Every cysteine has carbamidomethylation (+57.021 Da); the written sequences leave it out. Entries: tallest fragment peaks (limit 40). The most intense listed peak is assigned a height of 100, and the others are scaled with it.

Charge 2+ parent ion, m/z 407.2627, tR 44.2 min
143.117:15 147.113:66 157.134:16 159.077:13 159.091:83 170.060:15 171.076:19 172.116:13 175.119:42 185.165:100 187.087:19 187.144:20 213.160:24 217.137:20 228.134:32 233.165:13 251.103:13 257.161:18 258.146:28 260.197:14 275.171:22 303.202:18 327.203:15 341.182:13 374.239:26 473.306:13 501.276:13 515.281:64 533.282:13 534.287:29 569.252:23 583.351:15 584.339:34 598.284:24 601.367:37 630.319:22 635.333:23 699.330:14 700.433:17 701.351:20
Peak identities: y1 +K at 147.113 | y2 +Q at 275.171 | y3 +V at 374.239 | y4 +V at 473.306 | y5 +Q at 601.367 | y6 +V at 700.433 | b2 +LV at 213.160 | y2-H2O at 257.161 | y2-NH3 at 258.146 | y5-NH3 at 584.339 | a2 at 185.165 | int VQV at 327.203
Ranking:
1. LVQVVQK - 0.99
Modified residues: none | Formula: C37H68N10O10 | Calculated mass: 812.5120 Da | Precursor mass error: -1.4 ppm | Backbone bonds with an ion: 6 of 6 | Precursor neutral mass: 812.511 Da

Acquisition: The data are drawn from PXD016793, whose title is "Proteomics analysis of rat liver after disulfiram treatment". Organism(s): Rattus norvegicus. Recorded for this sample: strain: Sprague-Dawley; material: liver; treatment: none (standard diet alone); dose: 0 mg/kg body weight; medium: standard diet; time: 12 weeks. Protease used: trypsin. Instrument = Q Exactive; fragmentation = HCD.